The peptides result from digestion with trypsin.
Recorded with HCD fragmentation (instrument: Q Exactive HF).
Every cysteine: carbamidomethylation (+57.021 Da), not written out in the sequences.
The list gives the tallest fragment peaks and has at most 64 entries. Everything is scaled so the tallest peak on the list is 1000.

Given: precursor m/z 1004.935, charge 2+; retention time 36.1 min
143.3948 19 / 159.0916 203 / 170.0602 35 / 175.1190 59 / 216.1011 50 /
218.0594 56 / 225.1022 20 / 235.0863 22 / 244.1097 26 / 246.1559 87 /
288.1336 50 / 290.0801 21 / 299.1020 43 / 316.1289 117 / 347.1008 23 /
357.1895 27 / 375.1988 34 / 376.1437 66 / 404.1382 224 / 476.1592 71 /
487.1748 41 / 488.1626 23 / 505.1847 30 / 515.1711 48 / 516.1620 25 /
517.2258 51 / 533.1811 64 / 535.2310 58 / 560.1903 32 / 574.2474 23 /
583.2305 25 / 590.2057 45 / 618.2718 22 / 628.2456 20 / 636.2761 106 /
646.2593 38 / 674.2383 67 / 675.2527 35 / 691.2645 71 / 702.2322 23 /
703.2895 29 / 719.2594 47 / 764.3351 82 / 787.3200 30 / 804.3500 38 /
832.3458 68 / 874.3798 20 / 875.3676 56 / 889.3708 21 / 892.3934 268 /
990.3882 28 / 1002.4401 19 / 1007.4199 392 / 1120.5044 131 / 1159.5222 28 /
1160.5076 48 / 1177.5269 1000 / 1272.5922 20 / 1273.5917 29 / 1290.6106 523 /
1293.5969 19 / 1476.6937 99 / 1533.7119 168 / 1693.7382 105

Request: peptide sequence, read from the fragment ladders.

Precursor: m/z 1004.935; charge: 2+; neutral mass: 2007.855 Da.

y series, C-terminal end first, starting from the mass of water plus a proton (19.018):
y1 175.1190: +156.1012 = R
y2 246.1559: +71.0369 = A
y3 375.1988: +129.0429 = E
y4 535.2310: +160.0322 = C(+57.02)
y5 636.2761: +101.0451 = T
y6 764.3351: +128.0590 = Q
y7 892.3934: +128.0583 = Q
y8 1007.4199: +115.0265 = D
y9 1120.5044: +113.0845 = L/I
y10 1177.5269: +57.0225 = G
y11 1290.6106: +113.0837 = L/I
y12 1476.6937: +186.0831 = W
y13 1533.7119: +57.0182 = G
y14 1693.7382: +160.0263 = C(+57.02)
Gap from the last y ion to MH+: 315.12 = possibly E + W (order not shown)

b series, N-terminal end first, starting from the mass of a proton (1.007):
b2 316.1289: +315.1216 = possibly E + W (order not shown)
b3 476.1592: +160.0303 = C(+57.02)
b4 533.1811: +57.0219 = G
b5 719.2594: +186.0783 = W
b6 832.3458: +113.0864 = L/I
b7 889.3708: +57.0250 = G

These singly charged ions give only part of the sequence: {315.1216}CGWLGLDQQTCEAR. Leu and Ile weigh the same, so both are written L.

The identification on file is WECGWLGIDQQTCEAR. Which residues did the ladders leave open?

315.1216: WE, 315.122 by calculation
Whole peptide: calculated 2007.857 Da, measured 2007.855.

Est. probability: 99%
Peak identities:
y1: 175.1190
y2: 246.1559
y3: 375.1988
y4: 535.2310
y5: 636.2761
y6: 764.3351
y7: 892.3934
y8: 1007.4199
y9: 1120.5044
y10: 1177.5269
y11: 1290.6106
y12: 1476.6937
y13: 1533.7119
y14: 1693.7382
b2: 316.1289
b3: 476.1592
b4: 533.1811
b5: 719.2594
b6: 832.3458
b7: 889.3708
y3-H2O: 357.1895
y5-H2O: 618.2718
y7-H2O: 874.3798
y7-NH3: 875.3676
y8-NH3: 990.3882
y10-H2O: 1159.5222
y10-NH3: 1160.5076
y11-H2O: 1272.5922
y11-NH3: 1273.5917
b4-H2O: 515.1711
a2: 288.1336
a4: 505.1847
a5: 691.2645
a6: 804.3500
CG internal: 218.0594
GW internal: 244.1097
EC internal: 290.0801
ECG internal: 347.1008
CGW internal: 404.1382
CGWL internal: 517.2258
immonium W: 159.0916